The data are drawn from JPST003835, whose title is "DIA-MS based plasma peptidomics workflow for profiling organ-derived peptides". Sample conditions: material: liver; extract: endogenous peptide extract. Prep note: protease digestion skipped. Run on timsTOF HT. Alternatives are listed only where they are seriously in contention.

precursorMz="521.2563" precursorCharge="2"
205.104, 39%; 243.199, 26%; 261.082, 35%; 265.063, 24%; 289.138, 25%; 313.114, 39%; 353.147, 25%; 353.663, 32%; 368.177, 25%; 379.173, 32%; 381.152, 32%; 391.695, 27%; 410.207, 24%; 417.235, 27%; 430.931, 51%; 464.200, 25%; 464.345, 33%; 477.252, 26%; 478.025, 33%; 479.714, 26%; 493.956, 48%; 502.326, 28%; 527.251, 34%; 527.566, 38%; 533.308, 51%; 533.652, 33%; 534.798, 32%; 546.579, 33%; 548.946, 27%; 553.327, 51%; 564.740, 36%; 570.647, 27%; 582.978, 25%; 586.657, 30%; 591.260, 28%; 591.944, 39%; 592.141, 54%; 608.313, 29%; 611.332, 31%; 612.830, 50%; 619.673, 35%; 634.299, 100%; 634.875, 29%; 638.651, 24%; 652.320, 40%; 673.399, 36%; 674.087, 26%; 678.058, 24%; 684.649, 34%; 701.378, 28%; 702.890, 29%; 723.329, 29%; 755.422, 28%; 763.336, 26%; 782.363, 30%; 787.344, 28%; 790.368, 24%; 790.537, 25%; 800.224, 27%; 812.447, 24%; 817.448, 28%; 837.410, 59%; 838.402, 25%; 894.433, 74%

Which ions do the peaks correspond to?
y7-H2O++: 410.207
y4: 527.251
b6-H2O: 634.299
b6: 652.320
y6-NH3: 723.329
y7: 837.410
y8: 894.433

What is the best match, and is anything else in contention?
FGPVNHEEL
Assignment confidence: very high, 98%

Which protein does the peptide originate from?
Cyclin-dependent kinase inhibitor 1B (Cdkn1b, P46414), residues 33 to 41.

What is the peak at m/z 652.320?
The peak at m/z 652.320 is assigned to b6, which represents the first 6 residues (FGPVNH), charge 1+.